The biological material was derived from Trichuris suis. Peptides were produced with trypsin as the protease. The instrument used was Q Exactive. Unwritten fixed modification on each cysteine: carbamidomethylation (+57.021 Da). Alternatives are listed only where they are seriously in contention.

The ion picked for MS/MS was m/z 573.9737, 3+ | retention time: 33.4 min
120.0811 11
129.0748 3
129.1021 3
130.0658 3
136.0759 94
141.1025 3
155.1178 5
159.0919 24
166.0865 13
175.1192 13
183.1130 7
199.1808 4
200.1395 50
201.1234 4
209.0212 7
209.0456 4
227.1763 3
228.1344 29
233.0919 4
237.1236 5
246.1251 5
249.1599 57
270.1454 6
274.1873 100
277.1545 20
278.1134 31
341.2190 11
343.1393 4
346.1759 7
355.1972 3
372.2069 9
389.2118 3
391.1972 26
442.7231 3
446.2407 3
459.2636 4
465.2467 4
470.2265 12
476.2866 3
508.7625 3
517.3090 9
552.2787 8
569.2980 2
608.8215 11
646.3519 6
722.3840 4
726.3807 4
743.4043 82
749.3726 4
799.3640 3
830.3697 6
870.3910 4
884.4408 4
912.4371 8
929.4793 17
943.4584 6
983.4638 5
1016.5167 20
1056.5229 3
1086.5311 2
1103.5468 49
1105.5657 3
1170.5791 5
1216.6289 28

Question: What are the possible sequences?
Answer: IYNILSSWPEKDVR
Est. probability: 99%
Other contenders: none

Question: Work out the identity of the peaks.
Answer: immonium Y 136.0759; immonium W 159.0919; y1 175.1192; internal LS-18 183.1130; internal IL-28 199.1808; internal NI-28 200.1395; internal LS 201.1234; internal IL 227.1763; internal NI 228.1344; a2 249.1599; y2 274.1873; b2 277.1545; internal YN 278.1134; internal NIL 341.2190; internal PEK 355.1972; y6(2+) 372.2069; y3 389.2118; b3 391.1972; y7(2+) 465.2467; internal PEKD 470.2265; y8(2+) 508.7625; y4 517.3090; y9(2+) 552.2787; y10(2+) 608.8215; y5 646.3519; y12(2+) 722.3840; y6-17 726.3807; y6 743.4043; y7 929.4793; y8 1016.5167; y9-17 1086.5311; y9 1103.5468; y10 1216.6289

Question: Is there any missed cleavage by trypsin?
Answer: 1 (after K11).

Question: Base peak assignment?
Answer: The ion at m/z 274.1873 is y2, corresponding to the last 2 residues (VR), charge 1+.